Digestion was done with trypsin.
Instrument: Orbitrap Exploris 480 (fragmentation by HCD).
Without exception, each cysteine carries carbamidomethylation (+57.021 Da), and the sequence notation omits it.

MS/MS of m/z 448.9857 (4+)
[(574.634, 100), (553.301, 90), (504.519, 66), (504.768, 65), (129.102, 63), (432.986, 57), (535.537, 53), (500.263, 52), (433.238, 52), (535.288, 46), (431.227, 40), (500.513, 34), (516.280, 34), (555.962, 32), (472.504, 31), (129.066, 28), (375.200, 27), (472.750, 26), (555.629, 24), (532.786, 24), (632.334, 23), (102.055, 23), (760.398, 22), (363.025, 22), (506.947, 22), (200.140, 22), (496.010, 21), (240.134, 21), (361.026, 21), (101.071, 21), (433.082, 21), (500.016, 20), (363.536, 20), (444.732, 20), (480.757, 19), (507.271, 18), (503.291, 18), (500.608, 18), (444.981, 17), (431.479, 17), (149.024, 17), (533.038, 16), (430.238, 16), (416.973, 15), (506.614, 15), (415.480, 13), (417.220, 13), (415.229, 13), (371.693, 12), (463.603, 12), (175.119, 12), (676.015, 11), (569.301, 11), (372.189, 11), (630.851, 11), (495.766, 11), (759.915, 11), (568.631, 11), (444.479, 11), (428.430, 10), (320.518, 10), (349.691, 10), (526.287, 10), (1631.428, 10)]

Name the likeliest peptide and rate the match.
AGM[+15.9949]EKTKATVQEKAER
Probability correct: 99%

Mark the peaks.
y15+++ (574.63) | parent-CH4SO++++ (432.99) | parent-CH4SO++++ isotope (433.24) | y15++++ (431.23) | y9++ (516.28) | y14+++ isotope (555.96) | b2 (129.07) | y3 (375.20) | y14+++ (555.63) | y5 (632.33) | immonium E (102.06) | y6 (760.40) | y13+++ isotope (506.95) | a2 (101.07) | parent-NH3++++ (444.73) | y8++ (480.76) | y9-H2O++ (507.27) | y4 (503.29) | parent-NH3++++ isotope (444.98) | y15++++ isotope (431.48) | y7++ (430.24) | y14++++ (416.97) | y13+++ (506.61) | b8++ (417.22) | y6-H2O++ (371.69) | y12+++ (463.60) | y1 (175.12) | y6-NH3++ (372.19) | y11++ (630.85) | parent-H2O++++ (444.48)